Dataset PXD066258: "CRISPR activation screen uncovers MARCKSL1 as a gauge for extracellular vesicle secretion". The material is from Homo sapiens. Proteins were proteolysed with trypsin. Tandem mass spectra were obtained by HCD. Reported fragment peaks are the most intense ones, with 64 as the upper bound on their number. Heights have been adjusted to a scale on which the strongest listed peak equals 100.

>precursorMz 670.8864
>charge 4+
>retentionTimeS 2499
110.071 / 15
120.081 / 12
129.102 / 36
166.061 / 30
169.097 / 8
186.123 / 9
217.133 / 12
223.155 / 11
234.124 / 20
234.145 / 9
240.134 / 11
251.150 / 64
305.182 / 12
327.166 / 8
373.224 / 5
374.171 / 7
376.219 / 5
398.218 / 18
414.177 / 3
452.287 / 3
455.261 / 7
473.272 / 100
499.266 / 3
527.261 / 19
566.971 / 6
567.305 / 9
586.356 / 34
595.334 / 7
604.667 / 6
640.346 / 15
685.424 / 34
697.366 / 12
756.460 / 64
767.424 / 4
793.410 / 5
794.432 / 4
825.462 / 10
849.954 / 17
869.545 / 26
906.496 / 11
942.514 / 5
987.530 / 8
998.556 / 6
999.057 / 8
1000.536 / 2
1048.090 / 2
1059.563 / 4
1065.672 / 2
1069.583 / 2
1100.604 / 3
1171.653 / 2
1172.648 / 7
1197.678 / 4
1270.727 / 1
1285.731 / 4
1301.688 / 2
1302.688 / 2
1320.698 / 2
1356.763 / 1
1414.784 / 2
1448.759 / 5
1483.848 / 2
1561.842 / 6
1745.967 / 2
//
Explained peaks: 110.07 imm(H), 120.08 imm(F), 129.10 y1-H2O, 169.10 int. PA, 186.12 int. GK, 223.16 a2, 234.15 y2, 240.13 int. PAA, 251.15 b2, 305.18 y3, 327.17 int. PAAS, 373.22 int. KPF, 374.17 int. PFE, 376.22 y4, 398.22 b3, 414.18 int. HFE, 455.26 y5-H2O, 473.27 y5, 499.27 a4, 527.26 b4, 566.97 b14+++, 567.31 b14+++ 13C, 586.36 y6, 604.67 b15+++, 640.35 b5, 685.42 y7, 697.37 b6, 756.46 y8, 825.46 b7, 849.95 b14++, 869.55 y9, 906.50 b15++, 998.56 b17++, 999.06 b17++ 13C, 1048.09 b18++, 1069.58 b9, 1197.68 b10, 1483.85 y14
Hits:
1. IHFELGKPFKPFEQLLAVLPAASK (99%)
Chemical formula: C130H202N30O31
Calculated monoisotopic mass: 2679.5152 Da
Backbone bonds with an ion: 17 of 23
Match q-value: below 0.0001
Organism: Homo sapiens
Measured neutral mass: 2679.516 Da
Order not fixed by the main ion series: I1-H2, P8-F9, P11-Q14, S23-K24